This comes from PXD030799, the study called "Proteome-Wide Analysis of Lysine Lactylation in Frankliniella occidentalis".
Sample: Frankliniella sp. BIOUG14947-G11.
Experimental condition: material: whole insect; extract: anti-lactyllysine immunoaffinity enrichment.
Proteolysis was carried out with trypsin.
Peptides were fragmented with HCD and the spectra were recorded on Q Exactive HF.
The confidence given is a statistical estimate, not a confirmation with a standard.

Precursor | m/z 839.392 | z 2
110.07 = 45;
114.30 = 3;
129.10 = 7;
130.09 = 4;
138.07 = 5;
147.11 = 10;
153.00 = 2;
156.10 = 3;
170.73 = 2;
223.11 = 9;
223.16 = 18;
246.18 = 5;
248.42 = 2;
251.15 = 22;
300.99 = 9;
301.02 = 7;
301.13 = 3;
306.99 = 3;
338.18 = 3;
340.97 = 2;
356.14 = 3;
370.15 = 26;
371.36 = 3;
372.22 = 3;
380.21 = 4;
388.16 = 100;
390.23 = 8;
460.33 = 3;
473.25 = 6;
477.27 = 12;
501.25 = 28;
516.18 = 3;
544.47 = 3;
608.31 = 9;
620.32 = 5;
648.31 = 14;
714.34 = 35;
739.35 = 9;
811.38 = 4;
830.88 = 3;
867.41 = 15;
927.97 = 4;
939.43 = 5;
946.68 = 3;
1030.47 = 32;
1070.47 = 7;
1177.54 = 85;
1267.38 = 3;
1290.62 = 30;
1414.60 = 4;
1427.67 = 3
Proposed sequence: SYHIFYQMMSGSVK - almost certain, 99%
PTMs: none; Chemical formula: C76H112N18O21S2; Matched intensity: 89%; Bond coverage: 11 of 13; Observed mass: 1676.769 Da; Stretches of unproven order: S1-Y2, G11-S12
Assignments: 110.07 immonium H, 129.10 y1-H2O, 130.09 y1-NH3, 147.11 y1, 223.11 a2, 223.16 int HI-CO, 246.18 y2, 251.15 int HI, 301.13 int YH, 370.15 b3-H2O, 372.22 y4-H2O, 388.16 b3, 390.23 y4, 473.25 a4, 477.27 y5, 501.25 b4, 608.31 y6, 620.32 a5, 648.31 b5, 714.34 y12++, 739.35 y7, 811.38 b6, 830.88 precursor-NH3++, 867.41 y8, 939.43 b7, 1030.47 y9, 1070.47 b8, 1177.54 y10, 1290.62 y11, 1414.60 b12-H2O, 1427.67 y12